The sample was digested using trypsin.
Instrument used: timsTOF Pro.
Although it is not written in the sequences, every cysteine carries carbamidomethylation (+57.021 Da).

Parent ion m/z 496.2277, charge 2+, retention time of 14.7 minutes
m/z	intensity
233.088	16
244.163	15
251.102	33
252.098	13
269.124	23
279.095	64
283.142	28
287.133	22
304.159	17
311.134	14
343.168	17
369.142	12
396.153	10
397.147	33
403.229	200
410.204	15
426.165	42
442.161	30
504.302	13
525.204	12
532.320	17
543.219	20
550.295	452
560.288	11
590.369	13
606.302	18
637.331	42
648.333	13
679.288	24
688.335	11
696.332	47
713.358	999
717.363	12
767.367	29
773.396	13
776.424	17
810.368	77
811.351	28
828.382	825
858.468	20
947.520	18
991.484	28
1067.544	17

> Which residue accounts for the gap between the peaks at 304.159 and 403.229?
The separation is 99.070, consistent with valine (V) at residue mass 99.068.

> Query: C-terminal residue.
Residue: arginine (R).

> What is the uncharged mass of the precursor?
990.441 Da, which is the difference m/z − 1.00728 multiplied by 2.

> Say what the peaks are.
y5 (713.358), y6 (828.382), y4 (550.295), y3 (403.229), y6-H2O (810.368), b2 (279.095), y5-NH3 (696.332), DYF internal (426.165), a2 (251.102), b3 (442.161), y6-NH3 (811.351), y2-NH3 (287.133), y2 (304.159), YFV internal (410.204)

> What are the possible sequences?
YDYFVER - firm

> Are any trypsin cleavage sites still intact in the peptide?
None.

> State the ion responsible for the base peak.
m/z 713.358 is due to y5, that is, the last 5 residues (YFVER), charge 1+.

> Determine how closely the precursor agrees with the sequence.
Calc. m/z 496.2296, error -3.9 ppm.